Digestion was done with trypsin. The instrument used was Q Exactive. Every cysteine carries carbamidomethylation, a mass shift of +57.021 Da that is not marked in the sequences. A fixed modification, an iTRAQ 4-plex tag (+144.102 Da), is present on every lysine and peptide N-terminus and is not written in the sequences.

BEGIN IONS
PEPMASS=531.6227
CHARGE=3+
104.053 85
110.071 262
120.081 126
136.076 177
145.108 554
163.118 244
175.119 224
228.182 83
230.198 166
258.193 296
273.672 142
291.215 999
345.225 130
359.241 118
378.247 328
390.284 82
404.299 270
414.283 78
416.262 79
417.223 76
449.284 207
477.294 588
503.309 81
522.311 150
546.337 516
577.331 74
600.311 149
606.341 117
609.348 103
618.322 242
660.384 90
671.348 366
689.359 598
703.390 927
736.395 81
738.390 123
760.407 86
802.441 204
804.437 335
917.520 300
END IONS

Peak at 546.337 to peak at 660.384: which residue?
A difference of 114.047 is observed; it matches asparagine (N), residue mass 114.043.

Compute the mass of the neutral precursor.
A neutral mass of 1591.846 Da follows from (m/z − 1.00728) × 3.

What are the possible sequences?
ISADSAIMNPASK, probability 99%

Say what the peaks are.
291.215 is y1, 378.247 is y2, 449.284 is y3, 546.337 is y4, 273.672 is y4++, 660.384 is y5, 258.193 is b1, 345.225 is b2, 416.262 is b3, 618.322 is b5, 689.359 is b6, 802.441 is b7, 600.311 is b5-H2O, 671.348 is b6-H2O, 230.198 is a1, 104.053 is Imm-M, 145.108 is cleaved tag